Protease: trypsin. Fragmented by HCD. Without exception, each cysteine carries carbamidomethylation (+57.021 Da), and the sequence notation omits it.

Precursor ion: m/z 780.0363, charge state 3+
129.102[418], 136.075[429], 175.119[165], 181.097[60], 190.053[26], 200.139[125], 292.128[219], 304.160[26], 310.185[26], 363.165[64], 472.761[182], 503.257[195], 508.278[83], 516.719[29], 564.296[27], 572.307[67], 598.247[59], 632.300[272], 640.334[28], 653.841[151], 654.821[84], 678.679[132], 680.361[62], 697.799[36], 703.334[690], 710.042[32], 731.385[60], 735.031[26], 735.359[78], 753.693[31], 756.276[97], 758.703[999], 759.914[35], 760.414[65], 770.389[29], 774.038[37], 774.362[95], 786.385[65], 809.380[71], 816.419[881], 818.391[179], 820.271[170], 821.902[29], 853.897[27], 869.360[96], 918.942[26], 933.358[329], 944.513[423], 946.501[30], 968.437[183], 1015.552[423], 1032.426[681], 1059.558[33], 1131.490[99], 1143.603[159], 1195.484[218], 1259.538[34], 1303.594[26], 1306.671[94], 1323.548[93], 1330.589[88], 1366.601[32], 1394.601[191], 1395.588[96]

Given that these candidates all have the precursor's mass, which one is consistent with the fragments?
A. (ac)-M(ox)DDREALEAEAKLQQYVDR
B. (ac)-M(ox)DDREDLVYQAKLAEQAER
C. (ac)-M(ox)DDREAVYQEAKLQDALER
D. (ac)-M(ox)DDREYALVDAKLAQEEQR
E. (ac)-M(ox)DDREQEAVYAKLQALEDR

Result: B, (ac)-M(ox)DDREDLVYQAKLAEQAER.

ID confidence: 0.99
Fragment annotation: [(136.075, "imm(Y)"), (175.119, "y1"), (190.053, "b1"), (200.139, "internal AK"), (292.128, "internal YQ"), (304.160, "y2"), (363.165, "internal YQA"), (472.761, "y8 2+"), (503.257, "y4"), (508.278, "y9 2+"), (516.719, "b8 2+"), (572.307, "y10 2+"), (598.247, "b9 2+"), (632.300, "y5"), (640.334, "y16 3+"), (653.841, "y11 2+"), (678.679, "y17 3+"), (697.799, "b11 2+"), (703.334, "y6"), (756.276, "b6-CH4SO"), (758.703, "p-CH4SO 3+"), (759.914, "y13 2+"), (774.038, "p-H2O 3+"), (774.362, "p-NH3 3+"), (809.380, "b13-H2O 2+"), (816.419, "y7"), (818.391, "b13 2+"), (820.271, "b6"), (853.897, "b14 2+"), (869.360, "b7-CH4SO"), (933.358, "b7"), (944.513, "y8"), (1015.552, "y9"), (1032.426, "b8"), (1131.490, "b9-CH4SO"), (1143.603, "y10"), (1195.484, "b9"), (1306.671, "y11"), (1323.548, "b10"), (1330.589, "b11-CH4SO"), (1394.601, "b11")]